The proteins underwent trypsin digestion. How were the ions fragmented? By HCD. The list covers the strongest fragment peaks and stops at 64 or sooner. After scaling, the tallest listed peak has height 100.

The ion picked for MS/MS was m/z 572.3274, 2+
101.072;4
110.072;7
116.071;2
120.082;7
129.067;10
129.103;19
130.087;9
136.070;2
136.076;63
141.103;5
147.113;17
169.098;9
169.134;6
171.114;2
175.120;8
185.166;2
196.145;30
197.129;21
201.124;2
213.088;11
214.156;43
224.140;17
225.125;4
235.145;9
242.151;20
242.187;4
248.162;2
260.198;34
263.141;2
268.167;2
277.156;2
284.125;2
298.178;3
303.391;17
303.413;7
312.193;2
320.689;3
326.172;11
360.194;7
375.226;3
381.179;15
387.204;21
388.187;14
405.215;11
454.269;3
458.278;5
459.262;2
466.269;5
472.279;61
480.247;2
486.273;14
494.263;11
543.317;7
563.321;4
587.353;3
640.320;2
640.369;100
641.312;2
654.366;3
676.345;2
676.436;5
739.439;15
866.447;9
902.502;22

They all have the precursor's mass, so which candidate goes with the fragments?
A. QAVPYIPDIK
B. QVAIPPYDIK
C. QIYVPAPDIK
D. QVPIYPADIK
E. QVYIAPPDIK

Result: C, QIYVPAPDIK. Matching the b and y ions to the spectrum gives 4 for A, 3 for B, 11 for C, 4 for D and 6 for E.

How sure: 99%
Assigned peaks:
101.072	a1
129.103	y1-H2O
130.087	y1-NH3
136.076	imm. Y
141.103	internal PA-CO
147.113	y1
169.098	internal PA
169.134	internal VP-CO
197.129	internal VP
213.088	internal PD
214.156	a2
224.140	b2-H2O
225.125	b2-NH3
235.145	internal YV-CO
242.151	b2
242.187	y2-H2O
260.198	y2
263.141	internal YV
268.167	internal VPA
277.156	internal IY
284.125	internal APD
320.689	y6++
326.172	internal PDI
360.194	internal YVP
375.226	y3
381.179	internal PAPD
387.204	b3-H2O
388.187	b3-NH3
405.215	b3
454.269	y4-H2O
472.279	y4
486.273	b4-H2O
494.263	internal PAPDI
543.317	y5
563.321	prec-H2O++
640.369	y6
654.366	b6-H2O
739.439	y7
866.447	b8-H2O
902.502	y8